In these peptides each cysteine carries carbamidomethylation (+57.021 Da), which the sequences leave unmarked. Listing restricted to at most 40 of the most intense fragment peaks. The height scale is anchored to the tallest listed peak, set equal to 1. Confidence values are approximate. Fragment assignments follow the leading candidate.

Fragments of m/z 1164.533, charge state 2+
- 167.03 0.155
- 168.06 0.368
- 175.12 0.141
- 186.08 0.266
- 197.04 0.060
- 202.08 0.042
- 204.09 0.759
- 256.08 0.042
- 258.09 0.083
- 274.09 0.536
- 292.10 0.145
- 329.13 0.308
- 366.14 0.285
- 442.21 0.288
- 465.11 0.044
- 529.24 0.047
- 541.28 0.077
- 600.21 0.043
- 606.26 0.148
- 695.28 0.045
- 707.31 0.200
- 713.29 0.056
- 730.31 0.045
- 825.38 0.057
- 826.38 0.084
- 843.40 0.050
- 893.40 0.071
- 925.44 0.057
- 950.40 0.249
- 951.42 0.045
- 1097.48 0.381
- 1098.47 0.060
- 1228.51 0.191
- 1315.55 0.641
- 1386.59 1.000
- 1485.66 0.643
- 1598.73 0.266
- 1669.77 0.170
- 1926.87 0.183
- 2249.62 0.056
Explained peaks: 175.12 [y1 +R], 606.26 [y5], 707.31 [y6 +T], 893.40 [y7 +W], 950.40 [y8 +G], 1097.48 [y9 +F], 1228.51 [y10 +M], 1315.55 [y11 +S], 1386.59 [y12 +A], 1485.66 [y13 +V], 1598.73 [y14 +L], 1669.77 [y15 +A], 1926.87 [y17 +PC], 730.31 [b7], 843.40 [b8 +L], 713.29 [b7-NH3], 825.38 [b8-H2O], 826.38 [b8-NH3], 925.44 [b9-NH3], 202.08 [SN internal], 258.09 [PC internal], 329.13 [PCA internal], 442.21 [PCAL internal], 541.28 [PCALV internal]
Peptide call: LSNSPCALVASMFGWTGNMER (confidence 0.99)
Formula: C99H154N28O31S3; Calculated mass: 2327.0497 Da; Cleavages seen: 13 of 20; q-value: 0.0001; Protein: Heat shock protein 83 (AaeL_AAEL012827, A0A1S4FX86); Protein positions: 647-667; Taxon: Aedes aegypti; Order taken from the database: L1-S4, P5-C6, G17-E20

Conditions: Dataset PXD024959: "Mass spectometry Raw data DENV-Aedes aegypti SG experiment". Species in the dataset: Aedes aegypti and Dengue virus. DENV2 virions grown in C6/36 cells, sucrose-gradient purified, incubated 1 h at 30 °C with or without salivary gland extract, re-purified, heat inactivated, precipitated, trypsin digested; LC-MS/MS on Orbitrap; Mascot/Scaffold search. The peptides result from digestion with trypsin.